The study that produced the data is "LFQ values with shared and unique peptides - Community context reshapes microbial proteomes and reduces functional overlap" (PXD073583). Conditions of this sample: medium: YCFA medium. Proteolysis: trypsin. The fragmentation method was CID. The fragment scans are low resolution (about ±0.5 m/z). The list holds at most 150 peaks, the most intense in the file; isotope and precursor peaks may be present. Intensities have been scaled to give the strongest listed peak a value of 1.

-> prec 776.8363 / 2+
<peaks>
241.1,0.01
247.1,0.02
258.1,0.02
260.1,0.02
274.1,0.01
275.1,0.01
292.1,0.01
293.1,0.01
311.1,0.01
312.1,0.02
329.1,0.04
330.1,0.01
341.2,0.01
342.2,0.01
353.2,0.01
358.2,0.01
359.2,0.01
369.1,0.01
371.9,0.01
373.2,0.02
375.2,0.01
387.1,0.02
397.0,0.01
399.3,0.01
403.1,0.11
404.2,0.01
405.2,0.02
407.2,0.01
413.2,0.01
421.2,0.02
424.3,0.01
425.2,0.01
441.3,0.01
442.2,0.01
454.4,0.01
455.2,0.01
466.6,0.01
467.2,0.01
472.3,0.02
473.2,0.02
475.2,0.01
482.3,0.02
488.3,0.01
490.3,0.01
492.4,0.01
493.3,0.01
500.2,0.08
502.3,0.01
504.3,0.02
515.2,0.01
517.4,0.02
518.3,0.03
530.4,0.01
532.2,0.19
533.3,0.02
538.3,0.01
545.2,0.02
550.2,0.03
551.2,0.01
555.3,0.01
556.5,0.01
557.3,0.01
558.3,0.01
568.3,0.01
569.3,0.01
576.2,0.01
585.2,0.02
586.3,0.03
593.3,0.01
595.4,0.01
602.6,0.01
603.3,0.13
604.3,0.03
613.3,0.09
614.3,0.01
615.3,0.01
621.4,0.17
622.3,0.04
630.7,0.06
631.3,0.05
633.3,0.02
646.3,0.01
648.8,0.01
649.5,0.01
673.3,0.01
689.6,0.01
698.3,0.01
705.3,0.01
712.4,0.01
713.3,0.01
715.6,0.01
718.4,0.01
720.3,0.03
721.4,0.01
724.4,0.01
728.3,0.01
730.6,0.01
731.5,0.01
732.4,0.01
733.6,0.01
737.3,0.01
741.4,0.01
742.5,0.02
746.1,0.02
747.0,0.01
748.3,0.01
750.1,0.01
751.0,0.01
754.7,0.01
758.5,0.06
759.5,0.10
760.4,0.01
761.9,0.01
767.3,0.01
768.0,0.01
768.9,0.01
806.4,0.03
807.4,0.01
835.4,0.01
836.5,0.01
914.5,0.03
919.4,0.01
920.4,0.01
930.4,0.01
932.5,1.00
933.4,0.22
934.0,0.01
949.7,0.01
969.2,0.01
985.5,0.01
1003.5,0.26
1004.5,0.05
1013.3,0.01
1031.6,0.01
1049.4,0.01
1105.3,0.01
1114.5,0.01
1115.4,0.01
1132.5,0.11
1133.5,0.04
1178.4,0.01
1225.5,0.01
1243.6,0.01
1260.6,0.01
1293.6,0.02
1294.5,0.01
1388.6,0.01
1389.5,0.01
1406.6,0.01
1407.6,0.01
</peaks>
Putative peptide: EYQEAPDSEEDLK (very high, 99%)
Molecular formula: C65H97N15O29
Theoretical neutral mass: 1551.6577 Da
Bonds covered: 7 of 12
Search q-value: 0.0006
Order not fixed by the main ion series: E1-Y2, P6-D7, E9-D11, L12-K13
Peak labels:
ion	m/z
y2	260.1
y5	633.3
y6	720.3
y8	932.5
y9	1003.5
y10	1132.5
y11^2	630.7
b3	421.2
b4	550.2
b5	621.4
y8-18	914.5
b3-18	403.1
b4-18	532.2
b5-18	603.3
b4 13C	551.2
b5 13C	622.3
y6 13C	721.4
y8 13C	933.4
y9 13C	1004.5
y10 13C	1133.5